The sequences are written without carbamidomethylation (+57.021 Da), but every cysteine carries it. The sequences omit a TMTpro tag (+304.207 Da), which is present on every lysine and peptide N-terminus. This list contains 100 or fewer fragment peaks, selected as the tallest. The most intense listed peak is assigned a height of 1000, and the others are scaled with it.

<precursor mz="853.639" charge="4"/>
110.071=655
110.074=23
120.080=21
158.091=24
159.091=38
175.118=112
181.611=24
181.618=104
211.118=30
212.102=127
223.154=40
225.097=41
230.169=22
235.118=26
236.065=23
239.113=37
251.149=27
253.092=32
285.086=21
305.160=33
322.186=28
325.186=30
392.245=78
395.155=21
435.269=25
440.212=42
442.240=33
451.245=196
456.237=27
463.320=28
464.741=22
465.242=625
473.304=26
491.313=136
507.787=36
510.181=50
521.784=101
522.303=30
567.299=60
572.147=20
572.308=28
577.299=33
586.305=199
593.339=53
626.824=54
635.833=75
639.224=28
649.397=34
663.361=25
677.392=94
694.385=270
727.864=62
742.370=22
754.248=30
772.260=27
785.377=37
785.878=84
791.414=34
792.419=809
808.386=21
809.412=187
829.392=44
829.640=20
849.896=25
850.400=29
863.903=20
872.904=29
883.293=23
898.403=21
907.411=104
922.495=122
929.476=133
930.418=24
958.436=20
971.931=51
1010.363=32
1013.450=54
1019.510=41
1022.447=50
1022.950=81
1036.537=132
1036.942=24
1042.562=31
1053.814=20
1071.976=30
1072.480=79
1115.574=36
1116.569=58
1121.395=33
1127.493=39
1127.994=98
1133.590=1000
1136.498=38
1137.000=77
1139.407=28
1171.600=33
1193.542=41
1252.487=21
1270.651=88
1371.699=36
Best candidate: SVWDHIEVS[Phospho]DDEDETHPNIDTASLFR, 0.99
Calculated mass: 3410.5265 Da
Explained intensity: 80%
Protein match: Hsp90 co-chaperone Cdc37 (CDC37, Q16543)
Position in protein: 5-30
Specificity: one end was not made by the enzyme
Residues whose order the peaks leave open: S9-D10, D13-E14, T15-H16
Peak identities: 110.071 immonium H | 120.080 immonium F | 158.091 y1-NH3 | 159.091 immonium W | 175.118 y1 | 211.118 internal-TH-CO | 212.102 internal-PN | 223.154 internal-HI-CO | 225.097 internal-DH-CO | 235.118 internal-HP | 239.113 internal-TH | 251.149 internal-HI | 253.092 internal-DH | 305.160 y2-NH3 | 322.186 y2 | 325.186 internal-PNI | 392.245 b1 | 435.269 y3 | 440.212 internal-PNID | 456.237 b5-H2O²⁺ | 463.320 a2 | 465.242 b5²⁺ | 473.304 b2-H2O | 491.313 b2 | 521.784 b6²⁺ | 522.303 y4 | 567.299 y10²⁺ | 577.299 b7-H2O²⁺ | 586.305 b7²⁺ | 593.339 y5 | 635.833 b8²⁺ | 649.397 a3 | 677.392 b3 | 694.385 y6 | 727.864 b10-H3PO4²⁺ | 785.377 b11-H3PO4²⁺ | 792.419 b4 | 808.386 y14²⁺ | 809.412 y7 | 849.896 b12-H3PO4²⁺ | 850.400 b12-H3PO4²⁺+i | 863.903 y15-H2O²⁺ | 872.904 y15²⁺ | 907.411 b13-H3PO4²⁺ | 922.495 y8 | 929.476 b5 | 930.418 y16²⁺ | 971.931 b14-H3PO4²⁺ | 1019.510 y9-NH3 | 1022.447 b15-H3PO4²⁺ | 1022.950 b15-H3PO4²⁺+i | 1036.537 y9 | 1042.562 b6 | 1071.976 y19-H3PO4²⁺ | 1115.574 y10-H2O | 1116.569 y10-NH3 | 1133.590 y10 | 1136.498 y20-H3PO4²⁺ | 1137.000 y20-H3PO4²⁺+i | 1171.600 b7 | 1371.699 y12

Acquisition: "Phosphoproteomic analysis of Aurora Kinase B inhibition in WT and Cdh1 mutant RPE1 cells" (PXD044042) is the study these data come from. Sample: Homo sapiens. Sample conditions: strain: RPE1; material: cells; tmt mix: wild type and Cdh1 mutant, barasertib and untreated. The digestion used trypsin. Peptides were fragmented with HCD and the spectra were recorded on Orbitrap Eclipse.